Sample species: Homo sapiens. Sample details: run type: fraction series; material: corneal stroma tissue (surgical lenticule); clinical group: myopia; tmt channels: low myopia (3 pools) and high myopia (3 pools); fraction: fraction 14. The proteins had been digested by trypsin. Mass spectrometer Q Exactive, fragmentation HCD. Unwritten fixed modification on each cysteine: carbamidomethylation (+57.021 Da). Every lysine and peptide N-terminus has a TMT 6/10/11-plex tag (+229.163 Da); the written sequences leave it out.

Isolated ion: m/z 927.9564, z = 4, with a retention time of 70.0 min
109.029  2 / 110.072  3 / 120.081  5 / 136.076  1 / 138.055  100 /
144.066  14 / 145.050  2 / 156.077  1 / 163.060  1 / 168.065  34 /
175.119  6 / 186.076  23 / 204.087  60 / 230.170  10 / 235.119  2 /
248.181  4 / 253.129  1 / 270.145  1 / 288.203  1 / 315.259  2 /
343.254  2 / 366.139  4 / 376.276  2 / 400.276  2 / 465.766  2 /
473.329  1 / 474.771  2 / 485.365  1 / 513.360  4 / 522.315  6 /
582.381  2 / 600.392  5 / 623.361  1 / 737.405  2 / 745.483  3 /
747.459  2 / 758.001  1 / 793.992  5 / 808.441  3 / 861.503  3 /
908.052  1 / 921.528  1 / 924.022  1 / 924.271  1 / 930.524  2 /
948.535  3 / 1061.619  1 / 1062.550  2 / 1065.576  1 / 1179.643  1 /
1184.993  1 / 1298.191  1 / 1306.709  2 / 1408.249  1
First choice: LGLSFNSISAVDN(HexNAc3Hex3)GSLANTPHLR with an M+1 precursor
Chance of being right: 90%
Molecular formula: C153[13C]4H256N35[15N]O66 | Explained intensity: 88% | Bond coverage: 16 of 22 | Taxon: Homo sapiens | Observed mass: 3707.796 Da (M+1 peak)
Peak identities:
m/z 175.119: y1 +R
m/z 288.203: y2 +L
m/z 522.315: y4 +PH
m/z 623.361: y5 +T
m/z 737.405: y6 +N
m/z 808.441: y7 +A
m/z 921.528: y8 +L
m/z 1065.576: y10 +GS
m/z 343.254: b1 +L
m/z 400.276: b2 +G
m/z 513.360: b3 +L
m/z 600.392: b4 +S
m/z 747.459: b5 +F
m/z 861.503: b6 +N
m/z 948.535: b7 +S
m/z 1061.619: b8 +I
m/z 582.381: b4-H2O
m/z 930.524: b7-H2O
m/z 315.259: a1
m/z 485.365: a3
m/z 138.055: oxonium HexNAc fragment
m/z 144.066: oxonium HexNAc fragment
m/z 168.065: oxonium HexNAc-2H2O
m/z 186.076: oxonium HexNAc-H2O
m/z 204.087: oxonium HexNAc
m/z 366.139: oxonium HexHexNAc
m/z 1306.709: Y0(2+)
m/z 1408.249: Y1(2+)
m/z 235.119: int. PH
m/z 110.072: immonium H
m/z 120.081: immonium F
m/z 230.170: tag ion